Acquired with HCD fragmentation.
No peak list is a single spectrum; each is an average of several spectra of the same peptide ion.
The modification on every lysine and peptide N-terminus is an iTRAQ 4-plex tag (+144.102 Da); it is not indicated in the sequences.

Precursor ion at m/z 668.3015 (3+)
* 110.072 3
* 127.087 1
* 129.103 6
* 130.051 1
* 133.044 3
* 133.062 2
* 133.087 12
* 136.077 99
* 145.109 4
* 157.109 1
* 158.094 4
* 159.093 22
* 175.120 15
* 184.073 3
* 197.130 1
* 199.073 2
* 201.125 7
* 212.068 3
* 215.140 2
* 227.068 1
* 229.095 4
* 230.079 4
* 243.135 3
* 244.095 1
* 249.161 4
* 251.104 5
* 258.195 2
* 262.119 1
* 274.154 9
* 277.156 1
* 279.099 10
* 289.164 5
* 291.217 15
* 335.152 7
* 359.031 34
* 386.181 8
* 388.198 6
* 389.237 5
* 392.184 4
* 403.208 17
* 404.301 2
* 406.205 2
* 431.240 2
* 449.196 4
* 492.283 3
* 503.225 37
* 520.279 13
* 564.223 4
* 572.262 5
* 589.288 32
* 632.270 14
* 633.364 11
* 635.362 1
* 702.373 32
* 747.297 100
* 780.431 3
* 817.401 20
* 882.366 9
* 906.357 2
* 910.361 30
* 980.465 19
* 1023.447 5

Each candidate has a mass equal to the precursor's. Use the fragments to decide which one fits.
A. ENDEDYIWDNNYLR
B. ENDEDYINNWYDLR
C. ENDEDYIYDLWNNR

Candidate C.

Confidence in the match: 99%
Annotated peaks: 136.077 = immonium Y, 145.109 = cleaved tag, 157.109 = y1-H2O, 158.094 = y1-NH3, 159.093 = immonium W, 175.120 = y1, 229.095 = int(NN), 230.079 = int(ND), 249.161 = int(YI-CO), 251.104 = int(DY-CO), 274.154 = b1, 277.156 = int(YI), 279.099 = int(DY), 289.164 = y2, 386.181 = y3-NH3, 388.198 = b2, 392.184 = int(DYI), 403.208 = y3, 503.225 = b3, 572.262 = y4-NH3, 589.288 = y4, 632.270 = b4, 702.373 = y5, 747.297 = b5, 817.401 = y6, 882.366 = a6, 910.361 = b6, 980.465 = y7, 1023.447 = b7